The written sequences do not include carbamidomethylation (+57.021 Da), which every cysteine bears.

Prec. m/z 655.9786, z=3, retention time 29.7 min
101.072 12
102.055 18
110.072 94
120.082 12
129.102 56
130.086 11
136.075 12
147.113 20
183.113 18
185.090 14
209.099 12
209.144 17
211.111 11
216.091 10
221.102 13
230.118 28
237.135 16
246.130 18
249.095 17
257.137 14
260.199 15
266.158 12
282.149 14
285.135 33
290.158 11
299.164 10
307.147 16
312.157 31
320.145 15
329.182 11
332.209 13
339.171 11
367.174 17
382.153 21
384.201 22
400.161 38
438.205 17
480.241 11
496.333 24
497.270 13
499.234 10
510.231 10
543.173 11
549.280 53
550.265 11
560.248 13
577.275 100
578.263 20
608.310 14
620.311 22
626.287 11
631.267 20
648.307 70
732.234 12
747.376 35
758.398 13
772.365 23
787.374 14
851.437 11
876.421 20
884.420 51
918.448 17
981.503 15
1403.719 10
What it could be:
  [-17.0265]-QVTQHAVEGDCDFHVLK	0.99
Elemental formula: C85H128N24O28S | Bond coverage: 10 of 16 | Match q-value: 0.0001
Annotation: 147.113: y1+; 260.199: y2+; 496.333: y4+; 918.448: y7+; 211.111: b2+; 312.157: b3+; 577.275: b5+; 648.307: b6+; 747.376: b7+; 876.421: b8+; 129.102: y1-H2O+; 130.086: y1-NH3+; 560.248: b5-NH3+; 183.113: a2+; 549.280: a5+; 329.182: internal VTQ; 367.174: internal TQH; 384.201: internal FHV; 400.161: internal DFH; 499.234: internal DFHV; 101.072: Imm-Q; 102.055: Imm-E; 110.072: Imm-H; 120.082: Imm-F

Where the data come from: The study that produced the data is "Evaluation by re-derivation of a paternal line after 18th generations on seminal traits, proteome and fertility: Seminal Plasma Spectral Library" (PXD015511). The sample originates from Oryctolagus cuniculus. The sample: strain: paternal line R; material: seminal plasma; extract: 1D SDS-PAGE gel slices, in-gel trypsin digest. The sample was digested using trypsin. For these measurements the instrument was TripleTOF 5600.